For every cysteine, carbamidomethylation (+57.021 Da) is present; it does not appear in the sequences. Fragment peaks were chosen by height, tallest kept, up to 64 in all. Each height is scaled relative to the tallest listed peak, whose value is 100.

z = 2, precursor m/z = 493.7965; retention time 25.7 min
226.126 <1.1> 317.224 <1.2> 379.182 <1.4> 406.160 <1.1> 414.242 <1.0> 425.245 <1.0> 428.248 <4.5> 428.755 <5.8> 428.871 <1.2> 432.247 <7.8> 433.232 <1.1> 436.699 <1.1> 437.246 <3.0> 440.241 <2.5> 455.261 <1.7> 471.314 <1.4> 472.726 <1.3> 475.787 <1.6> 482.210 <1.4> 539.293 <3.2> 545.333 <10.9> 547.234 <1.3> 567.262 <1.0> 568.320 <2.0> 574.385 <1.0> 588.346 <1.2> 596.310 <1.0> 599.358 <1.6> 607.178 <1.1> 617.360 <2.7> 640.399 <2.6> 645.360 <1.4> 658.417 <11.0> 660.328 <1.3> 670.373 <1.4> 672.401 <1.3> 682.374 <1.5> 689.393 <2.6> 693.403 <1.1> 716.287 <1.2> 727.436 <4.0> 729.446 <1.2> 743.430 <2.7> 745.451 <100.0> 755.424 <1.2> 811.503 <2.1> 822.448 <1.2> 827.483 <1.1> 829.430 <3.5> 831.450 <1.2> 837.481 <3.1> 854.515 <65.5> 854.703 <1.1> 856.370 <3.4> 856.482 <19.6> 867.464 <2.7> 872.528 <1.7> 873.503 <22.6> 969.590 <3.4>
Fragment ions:
317.22: y3
432.25: y4
545.33: y5
658.42: y6
745.45: y7
873.50: y8
670.37: b6
727.44: y7-H2O
856.48: y8-NH3
428.25: y8-H2O 2+
425.25: b4-NH3
Sequences that fit:
1. IQSLLN(deam)GIK	99%
Modified residues: deamidation on N6
Molecular formula: C44H79N11O14
Calculated monoisotopic mass: 985.5808 Da
Error: -2.4 ppm
Intensity explained: 55%
Backbone bonds with an ion: 6 of 8
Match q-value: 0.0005
Precursor neutral mass: 985.578 Da
Order taken from the database: G7-K9

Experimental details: Material from Phytophthora nicotianae was analysed. Sample details: material: zoospore flagella membrane fraction; time: zoospore stage; medium: V8 liquid medium, then 2% water agar for 7 days, zoospores released in water; extract: membrane-enriched (Mem-PER), SDS-PAGE gel band in-gel tryptic digest. Digestion: trypsin. Tandem mass spectra were obtained on timsTOF Pro.